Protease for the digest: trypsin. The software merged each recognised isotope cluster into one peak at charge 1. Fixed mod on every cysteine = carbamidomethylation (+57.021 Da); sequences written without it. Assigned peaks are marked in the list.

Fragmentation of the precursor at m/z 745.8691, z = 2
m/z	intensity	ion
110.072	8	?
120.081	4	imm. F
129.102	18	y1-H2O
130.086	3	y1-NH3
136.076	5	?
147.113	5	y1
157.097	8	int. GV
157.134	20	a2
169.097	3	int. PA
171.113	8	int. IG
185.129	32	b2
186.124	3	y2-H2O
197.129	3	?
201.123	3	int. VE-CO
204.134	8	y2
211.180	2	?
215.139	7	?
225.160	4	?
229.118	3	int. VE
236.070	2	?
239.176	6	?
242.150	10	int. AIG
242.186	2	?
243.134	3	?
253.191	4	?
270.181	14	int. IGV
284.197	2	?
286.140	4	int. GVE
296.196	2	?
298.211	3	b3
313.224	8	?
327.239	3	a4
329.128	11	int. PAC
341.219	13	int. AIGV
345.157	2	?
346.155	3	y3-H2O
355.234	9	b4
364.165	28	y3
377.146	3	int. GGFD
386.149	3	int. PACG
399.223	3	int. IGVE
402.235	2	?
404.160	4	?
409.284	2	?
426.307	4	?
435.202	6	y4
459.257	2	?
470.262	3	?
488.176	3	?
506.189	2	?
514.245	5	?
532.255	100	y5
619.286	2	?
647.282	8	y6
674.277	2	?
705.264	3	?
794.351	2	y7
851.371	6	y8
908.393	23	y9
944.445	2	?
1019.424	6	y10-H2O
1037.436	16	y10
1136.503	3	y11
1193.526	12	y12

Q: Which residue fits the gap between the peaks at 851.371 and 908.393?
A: A difference of 57.022 is observed; it matches glycine (G), residue mass 57.021.

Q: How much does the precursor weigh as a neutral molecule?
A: The calculation (m/z − 1.00728) × 2 returns 1489.724 Da.

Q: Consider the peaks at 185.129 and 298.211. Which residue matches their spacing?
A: The two peaks differ by 113.082; this matches leucine or isoleucine (L/I), residue mass 113.084.

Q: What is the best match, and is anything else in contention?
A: LAIGVEGGFDPACGK (high)

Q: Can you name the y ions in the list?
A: y1, y2, y3, y4, y5, y6, y7, y8, y9, y10, y11 and y12.

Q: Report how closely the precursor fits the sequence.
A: That is an error of +0.1 ppm, since the calculated m/z is 745.8690.

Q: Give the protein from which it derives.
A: Ubiquitin carboxyl-terminal hydrolase (SFRICE_000703, A0A2H1VSJ8, Spodoptera frugiperda), residues 95 to 109 (not unique: other genes encoding it, 1).